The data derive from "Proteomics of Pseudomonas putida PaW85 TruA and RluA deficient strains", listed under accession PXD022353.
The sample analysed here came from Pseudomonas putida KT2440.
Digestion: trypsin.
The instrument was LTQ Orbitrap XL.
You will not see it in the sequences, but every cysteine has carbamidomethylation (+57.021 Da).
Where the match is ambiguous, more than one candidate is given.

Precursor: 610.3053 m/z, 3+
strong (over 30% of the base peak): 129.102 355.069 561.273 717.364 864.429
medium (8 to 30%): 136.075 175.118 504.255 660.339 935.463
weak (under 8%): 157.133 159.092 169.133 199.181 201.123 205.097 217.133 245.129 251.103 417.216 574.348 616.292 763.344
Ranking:
1. MSNTLFSLAFGVGSQNR | confident, 99%
Modified residues: none | Precursor error: +0.2 ppm | Intensity explained: 68% | Bond coverage: 8 of 16 | Measured neutral mass: 1827.894 Da | Residues the ladder does not order: M1-L8, Q15-N16
Fragment ions: y1+ +R (175.118); y3+ +QN (417.216); y4+ +S (504.255); y5+ +G (561.273); y6+ +V (660.339); y7+ +G (717.364); y8+ +F (864.429); y9+ +A (935.463); b7-H2O+ (763.344); internal-SL (201.123); internal-FG (205.097)